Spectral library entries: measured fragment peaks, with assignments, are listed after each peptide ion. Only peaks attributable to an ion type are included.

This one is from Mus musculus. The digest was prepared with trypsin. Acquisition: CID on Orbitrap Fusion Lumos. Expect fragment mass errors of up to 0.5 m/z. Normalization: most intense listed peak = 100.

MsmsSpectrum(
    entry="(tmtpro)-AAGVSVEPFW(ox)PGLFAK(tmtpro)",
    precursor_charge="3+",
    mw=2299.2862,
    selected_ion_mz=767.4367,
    peaks={447.1: (21, "b2+"), 451.1: (39, "y1+"), 451.9: (7, "y1+ M+1"), 468.8: (71, "y6++"), 522.2: (59, "y2+"), 523.2: (12, "y2+ M+1"), 569.8: (17, "y7++"), 581.8: (13, "b9++"), 603.2: (11, "b4+"), 669.3: (53, "y3+"), 670.2: (20, "y3+ M+1"), 672.4: (12, "b5-H2O+"), 682.7: (73, "b10++"), 692.0: (100, "y9++"), 756.1: (25, "y10++"), 782.4: (78, "y4+"), 783.4: (15, "y4+ M+1"), 789.3: (9, "b6+"), 816.7: (65, "b13++"), 890.0: (47, "b14++ or y13-H2O++"), 918.4: (75, "b7+"), 925.8: (47, "b15++"), 936.5: (67, "y6+"), 937.5: (35, "y6+ M+1"), 1162.4: (14, "b9+"), 1163.5: (10, "b9+ M+1"), 1364.6: (37, "b10+"), 1365.6: (31, "b10+ M+1")}
)
Estimated confidence: fairly high, 90%

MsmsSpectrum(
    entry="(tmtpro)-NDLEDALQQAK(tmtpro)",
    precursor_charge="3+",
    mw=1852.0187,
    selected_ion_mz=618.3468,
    peaks={451.2: (54, "y1+"), 481.6: (28, "b6++ or y6++"), 522.3: (29, "y2+"), 529.3: (8, "b7-H2O++"), 538.1: (50, "b7++"), 650.3: (13, "y3+"), 666.3: (19, "b9++"), 701.9: (100, "b10++"), 761.4: (9, "y4-NH3+"), 778.5: (7, "y4+"), 962.5: (11, "b6+ or y6+")}
)
Estimated confidence: high, 99%

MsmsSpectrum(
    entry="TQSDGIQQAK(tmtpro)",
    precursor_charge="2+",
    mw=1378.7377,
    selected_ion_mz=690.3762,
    peaks={230.1: (5, "b2+"), 432.1: (11, "b4+"), 451.2: (66, "y1+"), 522.3: (63, "y2+"), 532.3: (5, "y7++"), 574.2: (4, "a6+"), 575.7: (49, "y8++"), 584.2: (14, "b6-H2O+"), 585.1: (5, "b6-H2O+ M+1"), 602.2: (28, "b6+"), 632.4: (4, "y3-H2O+"), 633.3: (5, "y3-NH3+"), 650.3: (50, "y3+"), 681.6: (100, "precursor-H2O++"), 712.2: (12, "b7-H2O+"), 730.3: (11, "b7+"), 760.4: (6, "y4-H2O+"), 761.3: (8, "y4-NH3+"), 778.5: (74, "y4+"), 779.3: (4, "y4+ M+1"), 840.2: (10, "b8-H2O+"), 858.3: (23, "b8+"), 891.5: (3, "y5+"), 911.4: (12, "b9-H2O+"), 929.4: (25, "b9+"), 948.4: (25, "y6+"), 1063.5: (13, "y7+"), 1150.6: (16, "y8+")}
)
Estimated confidence: high, 99%

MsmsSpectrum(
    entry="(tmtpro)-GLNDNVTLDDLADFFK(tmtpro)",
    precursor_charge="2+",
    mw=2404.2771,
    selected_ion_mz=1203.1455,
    peaks={451.2: (27, "y1+"), 475.2: (7, "b2+"), 589.2: (8, "b3+"), 598.3: (23, "y2+"), 704.3: (68, "b4+"), 727.5: (5, "y3-H2O+"), 745.4: (85, "y3+"), 746.4: (7, "y3+ M+1"), 818.4: (26, "b5+"), 860.4: (32, "y4+"), 889.5: (11, "a6+"), 917.5: (46, "b6+"), 918.6: (4, "b6+ M+1"), 931.4: (24, "y5+"), 1000.5: (7, "b7-H2O+"), 1018.5: (24, "b7+"), 1044.6: (61, "y6+"), 1113.6: (12, "b8-H2O+"), 1131.7: (22, "b8+"), 1159.6: (74, "y7+"), 1229.6: (5, "b9-NH3+"), 1246.7: (71, "b9+"), 1274.7: (41, "y8+"), 1344.7: (7, "b10-NH3+"), 1361.8: (69, "b10+"), 1387.9: (26, "y9+"), 1470.8: (4, "y10-H2O+"), 1474.9: (31, "b11+"), 1488.9: (59, "y10+"), 1528.8: (4, "b12-NH3+"), 1545.9: (33, "b12+"), 1546.9: (4, "b12+ M+1"), 1587.8: (11, "y11+"), 1642.9: (7, "b13-H2O+"), 1660.9: (100, "b13+"), 1662.0: (10, "b13+ M+1"), 1684.0: (5, "y12-H2O+"), 1701.9: (76, "y12+"), 1702.9: (15, "y12+ M+1"), 1790.9: (4, "b14-NH3+"), 1807.8: (35, "b14+"), 1816.9: (13, "y13+")}
)
Estimated confidence: high, 99%